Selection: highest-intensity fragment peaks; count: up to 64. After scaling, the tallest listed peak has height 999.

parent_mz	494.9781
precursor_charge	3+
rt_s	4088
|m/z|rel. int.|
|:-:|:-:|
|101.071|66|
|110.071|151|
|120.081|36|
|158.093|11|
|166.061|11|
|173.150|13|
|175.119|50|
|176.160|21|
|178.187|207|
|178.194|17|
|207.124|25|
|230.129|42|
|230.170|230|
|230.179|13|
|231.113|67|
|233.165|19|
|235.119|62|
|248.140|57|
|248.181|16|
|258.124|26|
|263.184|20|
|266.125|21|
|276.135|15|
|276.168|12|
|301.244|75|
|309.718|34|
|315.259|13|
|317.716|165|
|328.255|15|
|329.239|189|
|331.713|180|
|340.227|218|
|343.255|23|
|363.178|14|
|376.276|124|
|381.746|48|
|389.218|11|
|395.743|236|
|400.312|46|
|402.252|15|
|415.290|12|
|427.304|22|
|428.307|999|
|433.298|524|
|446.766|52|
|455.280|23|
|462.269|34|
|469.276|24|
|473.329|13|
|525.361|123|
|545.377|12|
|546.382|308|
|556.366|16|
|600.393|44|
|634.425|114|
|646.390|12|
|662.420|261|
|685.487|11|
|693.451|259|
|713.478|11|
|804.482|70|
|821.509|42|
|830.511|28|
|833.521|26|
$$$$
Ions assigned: 376.276 is y1 | 433.298 is y2 | 546.382 is y3 | 693.451 is y4 | 821.509 is y5 | 329.239 is b1 | 428.307 is b2 | 525.361 is b3 | 662.420 is b4 | 331.713 is b4 2+ | 395.743 is b5 2+ | 469.276 is b6 2+ | 415.290 is y2-H2O | 804.482 is y5-NH3 | 301.244 is a1 | 400.312 is a2 | 634.425 is a4 | 207.124 is PH-CO internal | 235.119 is PH internal | 248.140 is QF-CO internal | 266.125 is HQ internal | 276.135 is QF internal | 363.178 is PHQ internal | 389.218 is QFI internal | 101.071 is imm(Q) | 110.071 is imm(H) | 120.081 is imm(F) | 230.170 is tag ion
Best candidate: [+229.1629]-VVPHQFIGK[+229.1629] [firm, 99%]
PTMs: a TMT 6/10/11-plex tag on the N-terminus and a TMT 6/10/11-plex tag on K9
Elemental formula: C65[13C]8H117N15[15N]2O15
Monoisotopic mass: 1481.9124 Da
From protein: Glycerol-3-phosphate dehydrogenase [NAD(+)], cytoplasmic (GPD1, P21695)
Residues: 92-100
Observed mass: 1481.912 Da
Stretches of unproven order: none

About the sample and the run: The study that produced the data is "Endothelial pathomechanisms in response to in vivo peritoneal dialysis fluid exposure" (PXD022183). Source species: Homo sapiens. The study examines how exposure to conventional glucose-based peritoneal dialysis fluid changes the proteome of peritoneal vascular endothelium. Omental arterioles were micro-dissected from biopsies of children on peritoneal dialysis and of age-matched controls with normal renal function, then compared by TMT multiplexed proteomics; a parallel in vitro endothelial cell model tested dialysis fluid with and without alanyl-glutamine. Proteins were cut into peptides with trypsin. The spectra come from Q Exactive, and fragmentation was by HCD.